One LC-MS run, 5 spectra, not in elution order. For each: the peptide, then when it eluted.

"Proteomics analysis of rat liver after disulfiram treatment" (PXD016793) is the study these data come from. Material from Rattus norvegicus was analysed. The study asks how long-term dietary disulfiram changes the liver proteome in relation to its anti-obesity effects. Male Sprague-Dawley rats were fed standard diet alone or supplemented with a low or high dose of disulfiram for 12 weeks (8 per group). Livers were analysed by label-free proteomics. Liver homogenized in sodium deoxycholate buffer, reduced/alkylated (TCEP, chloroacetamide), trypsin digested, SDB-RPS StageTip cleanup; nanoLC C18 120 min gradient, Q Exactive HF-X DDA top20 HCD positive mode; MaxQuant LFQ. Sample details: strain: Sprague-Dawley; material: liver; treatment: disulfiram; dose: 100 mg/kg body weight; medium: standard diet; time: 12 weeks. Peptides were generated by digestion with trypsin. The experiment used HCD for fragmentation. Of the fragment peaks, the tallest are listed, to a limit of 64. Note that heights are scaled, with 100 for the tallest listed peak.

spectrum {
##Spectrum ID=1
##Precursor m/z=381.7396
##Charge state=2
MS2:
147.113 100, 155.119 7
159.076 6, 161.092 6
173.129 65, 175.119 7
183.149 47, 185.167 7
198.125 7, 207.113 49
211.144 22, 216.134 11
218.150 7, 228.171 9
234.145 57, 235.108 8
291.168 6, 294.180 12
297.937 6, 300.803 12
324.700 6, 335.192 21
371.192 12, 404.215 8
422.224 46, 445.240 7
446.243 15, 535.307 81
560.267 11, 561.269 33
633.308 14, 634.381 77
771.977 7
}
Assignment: KVISTSK, probability 98%
Identified fragments:
* 147.11 = y1
* 211.14 = b2-NH3
* 216.13 = y2-H2O
* 228.17 = b2
* 234.15 = y2
* 335.19 = y3
* 404.22 = y4-H2O
* 422.22 = y4
* 535.31 = y5
* 634.38 = y6
RT: 19.0 min

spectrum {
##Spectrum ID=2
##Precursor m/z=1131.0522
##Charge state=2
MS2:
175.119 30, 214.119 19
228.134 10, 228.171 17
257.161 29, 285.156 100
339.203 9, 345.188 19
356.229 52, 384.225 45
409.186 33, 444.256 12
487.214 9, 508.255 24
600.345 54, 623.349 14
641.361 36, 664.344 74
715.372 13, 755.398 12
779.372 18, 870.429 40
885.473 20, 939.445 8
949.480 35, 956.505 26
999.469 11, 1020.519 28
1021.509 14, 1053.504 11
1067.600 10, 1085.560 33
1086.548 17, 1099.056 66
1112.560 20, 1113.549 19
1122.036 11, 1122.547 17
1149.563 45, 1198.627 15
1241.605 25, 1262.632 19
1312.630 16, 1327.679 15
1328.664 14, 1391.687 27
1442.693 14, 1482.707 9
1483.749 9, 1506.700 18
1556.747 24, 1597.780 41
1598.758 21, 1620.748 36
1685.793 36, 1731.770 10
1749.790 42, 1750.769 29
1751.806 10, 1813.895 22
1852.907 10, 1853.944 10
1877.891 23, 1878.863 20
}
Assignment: GVGAVKENDEIEAGIDGVVSM[Oxidation]R, probability 90%
Identified fragments:
* 175.12 = y1
* 214.12 = b3
* 228.13 = int. VGA
* 228.17 = int. VK
* 257.16 = a4
* 285.16 = b4
* 345.19 = y3-CH4SO
* 356.23 = a5
* 384.23 = b5
* 409.19 = y3
* 444.26 = y4-CH4SO
* 487.21 = int. KEND
* 508.26 = y4
* 600.35 = y6-CH4SO
* 623.35 = b7-H2O
* 641.36 = b7
* 664.34 = y6
* 715.37 = y7-CH4SO
* 755.40 = b8
* 779.37 = y7
* 870.43 = b9
* 885.47 = y9-CH4SO
* 939.45 = y17++
* 949.48 = y9
* 999.47 = b10
* 1020.52 = y10
* 1085.56 = y11-CH4SO
* 1099.06 = precursor-CH4SO++
* 1112.56 = b11
* 1122.04 = precursor-H2O++
* 1122.55 = precursor-NH3++
* 1149.56 = y11
* 1241.61 = b12
* 1262.63 = y12
* 1312.63 = b13
* 1327.68 = y13-CH4SO
* 1391.69 = y13
* 1506.70 = y14
* 1556.75 = y15-CH4SO
* 1597.78 = b16
* 1620.75 = y15
* 1685.79 = y16-CH4SO
* 1731.77 = y16-H2O
* 1749.79 = y16
* 1813.90 = y17-CH4SO
* 1852.91 = b19
* 1877.89 = y17
RT: 95.8 min

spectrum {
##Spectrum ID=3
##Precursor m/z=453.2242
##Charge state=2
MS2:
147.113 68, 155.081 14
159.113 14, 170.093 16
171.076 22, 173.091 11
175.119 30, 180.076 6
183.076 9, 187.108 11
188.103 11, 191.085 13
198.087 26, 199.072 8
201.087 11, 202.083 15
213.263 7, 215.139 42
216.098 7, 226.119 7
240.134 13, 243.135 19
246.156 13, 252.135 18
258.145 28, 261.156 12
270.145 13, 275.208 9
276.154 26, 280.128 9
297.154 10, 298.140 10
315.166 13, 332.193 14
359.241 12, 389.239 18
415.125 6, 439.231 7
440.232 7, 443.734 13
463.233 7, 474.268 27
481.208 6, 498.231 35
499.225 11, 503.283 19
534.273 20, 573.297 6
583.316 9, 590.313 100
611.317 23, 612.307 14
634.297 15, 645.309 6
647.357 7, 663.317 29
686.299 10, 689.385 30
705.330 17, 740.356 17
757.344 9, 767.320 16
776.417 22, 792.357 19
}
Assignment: LEEAMANK, probability 99%
Identified fragments:
* 147.11 = y1
* 215.14 = a2
* 243.14 = b2
* 261.16 = y2
* 315.17 = y3-NH3
* 332.19 = y3
* 463.23 = y4
* 534.27 = y5
* 645.31 = y6-H2O
* 663.32 = y6
* 792.36 = y7
Apparently also in the isolation window: QSVSNLEK, 2+, precursor 452.74. Ions: b2 216.10, y2 276.15, y3 389.24, y4 503.28, y5 590.31, y6 689.39, y7 776.42
RT: 31.3 min

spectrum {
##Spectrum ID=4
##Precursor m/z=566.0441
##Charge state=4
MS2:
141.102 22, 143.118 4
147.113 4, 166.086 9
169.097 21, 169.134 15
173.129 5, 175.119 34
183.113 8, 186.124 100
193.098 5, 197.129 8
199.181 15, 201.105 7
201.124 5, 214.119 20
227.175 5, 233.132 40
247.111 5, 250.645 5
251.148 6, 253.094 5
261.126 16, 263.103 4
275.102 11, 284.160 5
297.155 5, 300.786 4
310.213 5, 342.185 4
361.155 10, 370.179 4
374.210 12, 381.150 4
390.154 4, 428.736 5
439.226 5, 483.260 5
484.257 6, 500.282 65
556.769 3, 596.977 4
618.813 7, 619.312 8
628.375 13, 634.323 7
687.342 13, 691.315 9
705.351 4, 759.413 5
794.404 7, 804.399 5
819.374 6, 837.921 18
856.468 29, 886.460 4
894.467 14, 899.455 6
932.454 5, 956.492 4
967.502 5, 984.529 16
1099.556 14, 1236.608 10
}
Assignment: NVM[Oxidation]LLSTIHHDQPMKPLDR, probability 99%
Identified fragments:
* 173.13 = int. LS-CO
* 175.12 = y1
* 183.11 = int. LS-H2O
* 186.12 = a2
* 199.18 = int. LL-CO
* 201.12 = int. LS
* 214.12 = b2
* 227.18 = int. LL
* 233.13 = int. M[Oxidation]L-CO
* 247.11 = int. VM[Oxidation]
* 250.65 = y4++
* 251.15 = int. IH
* 253.09 = int. HD
* 261.13 = int. M[Oxidation]L
* 297.16 = b3-CH4SO
* 361.16 = b3
* 374.21 = int. M[Oxidation]LL
* 381.15 = int. HDQ
* 390.15 = int. HHD
* 428.74 = y7++
* 439.23 = int. STIH
* 483.26 = y4-NH3
* 484.26 = y8-NH3++
* 500.28 = y4
* 618.81 = y10++
* 619.31 = y10++ 13C
* 628.38 = y5
* 687.34 = y11++
* 759.41 = y6
* 794.40 = y13++
* 837.92 = y14++
* 856.47 = y7
* 894.47 = y15++
* 967.50 = y8-NH3
* 984.53 = y8
* 1099.56 = y9
* 1236.61 = y10
RT: 80.2 min

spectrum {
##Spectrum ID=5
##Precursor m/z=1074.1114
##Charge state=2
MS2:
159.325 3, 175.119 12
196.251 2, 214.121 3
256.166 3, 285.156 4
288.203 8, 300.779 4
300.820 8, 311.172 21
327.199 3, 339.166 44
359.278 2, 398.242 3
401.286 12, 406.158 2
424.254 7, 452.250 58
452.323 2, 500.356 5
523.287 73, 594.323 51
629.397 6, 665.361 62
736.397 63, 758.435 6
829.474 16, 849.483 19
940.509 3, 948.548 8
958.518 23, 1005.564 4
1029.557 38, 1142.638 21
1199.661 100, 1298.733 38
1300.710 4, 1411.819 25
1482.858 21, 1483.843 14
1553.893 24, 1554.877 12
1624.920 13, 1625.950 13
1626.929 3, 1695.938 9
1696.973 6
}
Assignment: [Gln->pyro-Glu]-QAGVLAAAALVGLAEAEEVLLR, probability 99%
Identified fragments:
* 175.12 = y1
* 256.17 = int. LAA
* 285.16 = int. AAAA
* 288.20 = y2
* 311.17 = a4
* 327.20 = int. LAAA
* 339.17 = b4
* 401.29 = y3
* 424.25 = a5
* 452.25 = b5
* 500.36 = y4
* 523.29 = b6
* 594.32 = b7
* 629.40 = y5
* 665.36 = b8
* 736.40 = b9
* 758.44 = y6
* 829.47 = y7
* 849.48 = b10
* 940.51 = y8-H2O
* 948.55 = b11
* 958.52 = y8
* 1005.56 = b12
* 1029.56 = y9
* 1142.64 = y10
* 1199.66 = y11
* 1298.73 = y12
* 1300.71 = b15-H2O
* 1411.82 = y13
* 1482.86 = y14
* 1553.89 = y15
* 1624.92 = y16
RT: 138.3 min